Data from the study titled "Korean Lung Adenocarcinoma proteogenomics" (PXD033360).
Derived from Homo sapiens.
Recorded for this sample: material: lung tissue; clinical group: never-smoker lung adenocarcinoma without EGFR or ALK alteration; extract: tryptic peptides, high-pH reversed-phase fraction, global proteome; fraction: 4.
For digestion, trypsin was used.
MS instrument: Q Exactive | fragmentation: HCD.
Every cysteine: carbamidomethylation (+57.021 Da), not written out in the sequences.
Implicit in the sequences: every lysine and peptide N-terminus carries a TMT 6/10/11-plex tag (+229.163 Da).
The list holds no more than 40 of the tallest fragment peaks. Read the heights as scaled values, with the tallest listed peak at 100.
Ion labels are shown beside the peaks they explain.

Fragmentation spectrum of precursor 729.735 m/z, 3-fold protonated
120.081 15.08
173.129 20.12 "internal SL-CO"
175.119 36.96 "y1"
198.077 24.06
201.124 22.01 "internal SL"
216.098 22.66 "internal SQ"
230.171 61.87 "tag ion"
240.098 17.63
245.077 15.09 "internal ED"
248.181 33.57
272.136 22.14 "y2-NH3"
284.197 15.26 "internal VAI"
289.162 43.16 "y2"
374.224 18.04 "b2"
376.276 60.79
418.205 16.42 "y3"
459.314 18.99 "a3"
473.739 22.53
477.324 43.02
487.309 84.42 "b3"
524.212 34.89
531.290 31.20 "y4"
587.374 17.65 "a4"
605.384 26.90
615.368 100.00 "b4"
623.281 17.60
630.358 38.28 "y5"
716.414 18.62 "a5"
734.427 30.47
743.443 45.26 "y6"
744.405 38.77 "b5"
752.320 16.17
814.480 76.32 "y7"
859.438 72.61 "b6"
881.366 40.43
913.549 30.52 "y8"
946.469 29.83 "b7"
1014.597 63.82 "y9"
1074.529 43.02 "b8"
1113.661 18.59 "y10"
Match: GSLQEDSQVTVAIVLENR, probability 99%
Theoretical neutral mass: 2186.1746 Da
Intensity explained: 73%
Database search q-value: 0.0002
Protein match: AP-3 complex subunit delta-1 (AP3D1, O14617)
Residues: 939-956
Species: Homo sapiens
Measured neutral mass: 2186.183 Da
Stretches of unproven order: G1-S2